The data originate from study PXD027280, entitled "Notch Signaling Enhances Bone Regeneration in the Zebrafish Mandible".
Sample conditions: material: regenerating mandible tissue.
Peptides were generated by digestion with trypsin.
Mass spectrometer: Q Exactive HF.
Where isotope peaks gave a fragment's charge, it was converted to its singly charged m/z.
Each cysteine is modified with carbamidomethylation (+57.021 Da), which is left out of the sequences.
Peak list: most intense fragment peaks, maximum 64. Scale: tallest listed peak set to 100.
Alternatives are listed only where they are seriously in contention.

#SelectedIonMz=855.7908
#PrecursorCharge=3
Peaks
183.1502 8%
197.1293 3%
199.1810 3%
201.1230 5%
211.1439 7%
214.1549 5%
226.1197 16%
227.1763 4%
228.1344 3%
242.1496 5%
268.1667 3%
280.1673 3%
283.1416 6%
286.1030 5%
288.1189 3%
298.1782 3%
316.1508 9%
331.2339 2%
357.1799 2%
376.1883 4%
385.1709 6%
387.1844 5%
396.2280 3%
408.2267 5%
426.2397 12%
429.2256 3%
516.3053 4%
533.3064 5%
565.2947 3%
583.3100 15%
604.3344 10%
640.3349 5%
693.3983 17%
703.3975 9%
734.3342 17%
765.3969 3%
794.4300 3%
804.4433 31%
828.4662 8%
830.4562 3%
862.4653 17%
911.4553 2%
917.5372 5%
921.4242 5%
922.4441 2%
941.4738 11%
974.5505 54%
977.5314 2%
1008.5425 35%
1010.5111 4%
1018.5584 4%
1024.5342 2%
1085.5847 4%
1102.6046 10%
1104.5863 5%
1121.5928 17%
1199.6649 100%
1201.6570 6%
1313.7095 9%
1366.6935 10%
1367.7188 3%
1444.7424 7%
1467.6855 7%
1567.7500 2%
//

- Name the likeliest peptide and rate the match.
  - PLSQPGITVDIMNPQGITVASDAIK (very high, 99%)

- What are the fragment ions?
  {"1199.6649": "y_12", "974.5505": "y_10", "1008.5425": "b_10", "804.4433": "y_8", "693.3983": "b_7", "226.1197": "internal QP", "583.3100": "internal PGITVD", "426.2397": "b_4", "604.3344": "y_6", "1102.6046": "y_11", "1366.6935": "b_13", "316.1508": "internal TVD", "703.3975": "y_7", "1313.7095": "y_13", "183.1502": "a_2", "211.1439": "b_2", "1444.7424": "y_14", "283.1416": "internal QPG", "1104.5863": "b_11-NH3", "917.5372": "y_9", "408.2267": "b_4-H2O", "201.1230": "internal LS", "387.1844": "internal SDAI", "1085.5847": "y_11-NH3", "268.1667": "internal PGI", "280.1673": "b_3-H2O", "298.1782": "b_3", "794.4300": "b_8", "331.2339": "y_3"}

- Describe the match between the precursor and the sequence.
  The mass error is -0.6 ppm, as the calculated m/z is 855.7913.